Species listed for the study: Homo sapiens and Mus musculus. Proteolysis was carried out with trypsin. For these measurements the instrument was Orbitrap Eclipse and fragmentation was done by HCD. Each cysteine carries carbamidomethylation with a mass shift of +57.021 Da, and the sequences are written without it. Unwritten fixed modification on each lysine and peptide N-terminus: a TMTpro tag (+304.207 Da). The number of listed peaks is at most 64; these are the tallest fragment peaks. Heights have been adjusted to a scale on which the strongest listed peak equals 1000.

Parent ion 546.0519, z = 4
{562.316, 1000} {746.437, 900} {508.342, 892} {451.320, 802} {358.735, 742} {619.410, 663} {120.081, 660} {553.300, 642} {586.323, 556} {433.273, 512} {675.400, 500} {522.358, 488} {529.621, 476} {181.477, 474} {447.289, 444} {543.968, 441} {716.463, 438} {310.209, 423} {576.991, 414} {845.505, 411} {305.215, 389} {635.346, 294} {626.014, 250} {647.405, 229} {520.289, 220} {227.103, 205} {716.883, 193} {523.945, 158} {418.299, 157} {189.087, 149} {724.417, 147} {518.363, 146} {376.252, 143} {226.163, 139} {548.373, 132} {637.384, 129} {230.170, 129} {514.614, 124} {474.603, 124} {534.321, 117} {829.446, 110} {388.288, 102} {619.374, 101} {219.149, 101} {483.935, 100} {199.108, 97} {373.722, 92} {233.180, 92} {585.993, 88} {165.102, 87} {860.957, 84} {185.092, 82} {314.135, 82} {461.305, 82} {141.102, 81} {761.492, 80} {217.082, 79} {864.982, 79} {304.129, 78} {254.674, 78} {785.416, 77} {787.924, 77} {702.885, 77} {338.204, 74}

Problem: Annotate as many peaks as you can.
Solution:
- 451.320: y1 +K
- 226.163: y1++
- 522.358: y2 +A
- 619.410: y3 +P
- 310.209: y3++
- 716.463: y4 +P
- 358.735: y4++
- 433.273: b1 +Q
- 562.316: b2 +E
- 675.400: b3 +L
- 746.437: b4 +A
- 845.505: b5 +V
- 534.321: a2
- 647.405: a3
- 185.092: internal SP
- 199.108: internal PE-CO
- 227.103: internal PE
- 314.135: internal SPE
- 120.081: immonium F
- 305.215: whole tag

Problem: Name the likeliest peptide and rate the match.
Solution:
1. QELAVFCSPEPPAK, almost certain

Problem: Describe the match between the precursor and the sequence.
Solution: Against the calculated m/z of 546.0522, the error is -0.5 ppm.

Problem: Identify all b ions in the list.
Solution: b1, b2, b3, b4 and b5.